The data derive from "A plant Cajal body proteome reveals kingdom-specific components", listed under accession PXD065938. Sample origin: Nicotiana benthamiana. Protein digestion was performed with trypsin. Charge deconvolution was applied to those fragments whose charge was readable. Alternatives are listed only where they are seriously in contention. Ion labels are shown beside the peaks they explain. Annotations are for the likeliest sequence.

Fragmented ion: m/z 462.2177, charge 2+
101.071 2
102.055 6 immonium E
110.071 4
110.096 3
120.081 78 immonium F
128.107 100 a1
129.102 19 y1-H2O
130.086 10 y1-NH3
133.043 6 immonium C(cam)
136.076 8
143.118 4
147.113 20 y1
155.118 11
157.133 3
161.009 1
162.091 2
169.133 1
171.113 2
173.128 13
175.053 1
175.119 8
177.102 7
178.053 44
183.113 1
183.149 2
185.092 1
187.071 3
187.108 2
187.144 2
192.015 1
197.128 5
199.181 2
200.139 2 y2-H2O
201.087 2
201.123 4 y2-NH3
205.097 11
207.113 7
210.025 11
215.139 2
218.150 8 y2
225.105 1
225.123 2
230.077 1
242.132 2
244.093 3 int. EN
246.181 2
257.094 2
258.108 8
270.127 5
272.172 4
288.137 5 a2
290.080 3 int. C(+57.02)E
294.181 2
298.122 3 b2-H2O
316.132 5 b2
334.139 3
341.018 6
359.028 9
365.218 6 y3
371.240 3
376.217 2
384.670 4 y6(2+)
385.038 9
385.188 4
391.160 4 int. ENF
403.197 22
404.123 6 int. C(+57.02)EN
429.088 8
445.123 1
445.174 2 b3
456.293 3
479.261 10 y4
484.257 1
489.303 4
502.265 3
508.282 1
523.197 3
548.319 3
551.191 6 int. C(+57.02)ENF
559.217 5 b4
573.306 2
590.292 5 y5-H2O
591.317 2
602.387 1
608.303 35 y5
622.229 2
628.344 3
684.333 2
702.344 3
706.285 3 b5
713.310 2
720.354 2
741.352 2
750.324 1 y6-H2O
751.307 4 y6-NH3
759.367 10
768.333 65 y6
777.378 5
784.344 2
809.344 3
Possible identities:
#1 (+42.01)-LC(+57.02)ENFAK | 85%
Calculated mass: 922.4219 Da | Precursor mass error: -1.1 ppm | Share of listed intensity explained: 57% | Backbone bonds with an ion: 6 of 6 | Order not fixed by the main ion series: none